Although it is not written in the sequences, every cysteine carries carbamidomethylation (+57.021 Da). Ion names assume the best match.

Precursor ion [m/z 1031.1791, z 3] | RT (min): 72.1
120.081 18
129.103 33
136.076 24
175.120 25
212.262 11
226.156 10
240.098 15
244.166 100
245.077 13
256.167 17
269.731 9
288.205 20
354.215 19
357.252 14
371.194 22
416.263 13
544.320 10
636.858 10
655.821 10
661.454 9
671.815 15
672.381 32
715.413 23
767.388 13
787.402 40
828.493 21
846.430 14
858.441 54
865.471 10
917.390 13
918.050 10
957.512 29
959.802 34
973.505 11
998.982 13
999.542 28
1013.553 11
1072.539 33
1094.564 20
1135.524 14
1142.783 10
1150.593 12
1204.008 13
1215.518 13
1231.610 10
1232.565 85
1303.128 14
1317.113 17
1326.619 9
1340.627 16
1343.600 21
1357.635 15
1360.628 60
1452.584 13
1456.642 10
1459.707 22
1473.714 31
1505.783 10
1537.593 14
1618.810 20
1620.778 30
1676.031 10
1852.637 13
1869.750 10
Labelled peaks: 120.08 = imm. F, 175.12 = y1, 245.08 = internal-DE, 256.17 = b3, 288.21 = y2, 354.22 = internal-PQK, 371.19 = b4, 416.26 = y3, 544.32 = y4, 671.82 = y11-H2O^2, 672.38 = y5, 715.41 = internal-PQKTLF, 787.40 = y6, 858.44 = y7, 957.51 = y8, 973.51 = y16-NH3^2, 1072.54 = y9, 1094.56 = y18^2, 1232.57 = y10, 1343.60 = y11-NH3, 1360.63 = y11, 1473.71 = y12, 1618.81 = b14, 1620.78 = y13
Putative IDs:
#1 AALDEQFEPQKTLFIQCDVADQQQLR	0.99
Mods: only the fixed ones
Formula: C134H211N37O45S
Precursor error: +2.4 ppm
Intensity explained: 50%
Order not fixed by the main ion series: A1-L3, E5-E8, P9-L13

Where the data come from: The sample material stems from Homo sapiens. Conditions of this sample: clinical group: histologically normal; time: fetal; material: gut; extract: basic reversed-phase peptide fractionation; method: basic reversed-phase fractionation, LTQ Orbitrap Elite; fraction: 12. The enzyme used for digestion was trypsin. Fragmentation = HCD.